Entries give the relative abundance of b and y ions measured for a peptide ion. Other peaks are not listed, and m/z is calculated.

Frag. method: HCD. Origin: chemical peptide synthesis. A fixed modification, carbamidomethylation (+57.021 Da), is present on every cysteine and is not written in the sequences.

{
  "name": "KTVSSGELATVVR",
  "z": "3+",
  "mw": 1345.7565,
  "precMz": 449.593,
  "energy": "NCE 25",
  "mz": [175.119, 230.150, 237.655, 273.174, 274.187, 329.218, 329.716, 345.177, 373.256, 401.719, 416.250, 437.237, 466.264, 474.303, 487.761, 503.282, 545.341, 560.304, 658.425, 689.346, 802.430, 873.468, 974.515],
  "y": [6, 1, 9, 6, 18, 4, 4, 7, 30, 6, 3, 4, 11, 100, 3, 4, 79, 14, 13, 98, 39, 10, 1],
  "label": ["y1", "b2", "y4(2+)", "y5(2+)", "y2", "b3", "y6(2+)", "b7(2+)", "y3", "b8(2+)", "b4", "b9(2+)", "y9(2+)", "y4", "b10(2+)", "b5", "y5", "b6", "y6", "b7", "b8", "b9", "b10"]
}

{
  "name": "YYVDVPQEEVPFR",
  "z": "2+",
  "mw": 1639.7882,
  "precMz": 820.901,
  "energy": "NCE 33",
  "mz": [175.119, 327.134, 419.240, 426.202, 501.256, 518.309, 541.229, 640.298, 647.351, 776.394, 904.452, 1001.505, 1100.573, 1215.600, 1314.669],
  "y": [5, 48, 19, 6, 12, 11, 21, 2, 6, 5, 4, 100, 11, 15, 10],
  "label": ["y1", "b2", "y3", "b3", "y8(2+)", "y4", "b4", "b5", "y5", "y6", "y7", "y8", "y9", "y10", "y11"]
}

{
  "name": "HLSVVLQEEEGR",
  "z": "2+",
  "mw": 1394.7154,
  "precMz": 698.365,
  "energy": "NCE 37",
  "mz": [175.119, 232.140, 251.150, 338.182, 361.183, 437.251, 490.226, 536.319, 619.268, 747.327, 860.411, 959.479, 1058.548, 1145.580, 1258.664],
  "y": [11, 13, 75, 12, 7, 5, 6, 6, 6, 7, 19, 25, 15, 100, 29],
  "label": ["y1", "y2", "b2", "b3", "y3", "b4", "y4", "b5", "y5", "y6", "y7", "y8", "y9", "y10", "y11"]
}

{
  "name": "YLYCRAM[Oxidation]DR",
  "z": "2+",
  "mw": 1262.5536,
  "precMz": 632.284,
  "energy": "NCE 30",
  "mz": [175.119, 277.155, 290.146, 412.679, 437.181, 440.218, 494.210, 508.218, 550.752, 756.350, 827.387, 974.422, 1089.449],
  "y": [100, 32, 7, 2, 2, 2, 3, 10, 3, 7, 2, 3, 33],
  "label": ["y1", "b2", "y2", "y6(2+)", "y3", "b3", "y7(2+)", "y4", "y8(2+)", "b5", "b6", "b7", "b8"]
}

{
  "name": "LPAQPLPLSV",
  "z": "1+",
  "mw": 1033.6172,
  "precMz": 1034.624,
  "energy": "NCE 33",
  "mz": [205.118, 211.144, 282.181, 318.202, 410.240, 415.255, 507.293, 528.339, 620.377, 625.392, 717.429, 753.451, 830.513, 917.545, 921.540],
  "y": [7, 66, 14, 3, 74, 100, 48, 6, 44, 27, 4, 2, 3, 1, 2],
  "label": ["y2", "b2", "b3", "y3", "b4", "y4", "b5", "y5", "b6", "y6", "b7", "y7", "b8", "b9", "y9"]
}

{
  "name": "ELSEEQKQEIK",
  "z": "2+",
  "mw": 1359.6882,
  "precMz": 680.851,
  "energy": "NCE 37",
  "mz": [147.113, 243.134, 260.197, 330.166, 389.239, 451.751, 459.209, 516.272, 517.298, 559.788, 588.251, 616.330, 645.393, 716.310, 773.452, 844.405, 902.494, 972.463, 1031.537, 1101.506, 1118.569, 1231.653],
  "y": [100, 50, 74, 10, 18, 4, 6, 6, 37, 32, 4, 7, 36, 3, 17, 4, 27, 15, 13, 12, 44, 1],
  "label": ["y1", "b2", "y2", "b3", "y3", "y7(2+)", "b4", "y8(2+)", "y4", "y9(2+)", "b5", "y10(2+)", "y5", "b6", "y6", "b7", "y7", "b8", "y8", "b9", "y9", "y10"]
}

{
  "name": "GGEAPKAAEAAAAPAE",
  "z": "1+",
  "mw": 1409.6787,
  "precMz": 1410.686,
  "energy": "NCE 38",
  "mz": [115.050, 219.098, 244.093, 315.130, 316.150, 387.187, 412.183, 611.315, 682.352, 811.394, 882.432, 953.469, 1024.506, 1095.543],
  "y": [30, 7, 98, 88, 36, 7, 36, 100, 72, 28, 22, 22, 15, 5],
  "label": ["b2", "y2", "b3", "b4", "y3", "y4", "b5", "b7", "b8", "b9", "b10", "b11", "b12", "b13"]
}

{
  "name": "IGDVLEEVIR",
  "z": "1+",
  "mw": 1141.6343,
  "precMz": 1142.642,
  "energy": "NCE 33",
  "mz": [175.119, 286.140, 288.203, 385.208, 387.271, 498.292, 516.314, 627.335, 645.357, 756.377, 855.446, 857.509, 972.536],
  "y": [55, 12, 8, 24, 23, 10, 33, 12, 8, 14, 11, 100, 10],
  "label": ["y1", "b3", "y2", "b4", "y3", "b5", "y4", "b6", "y5", "b7", "b8", "y7", "y8"]
}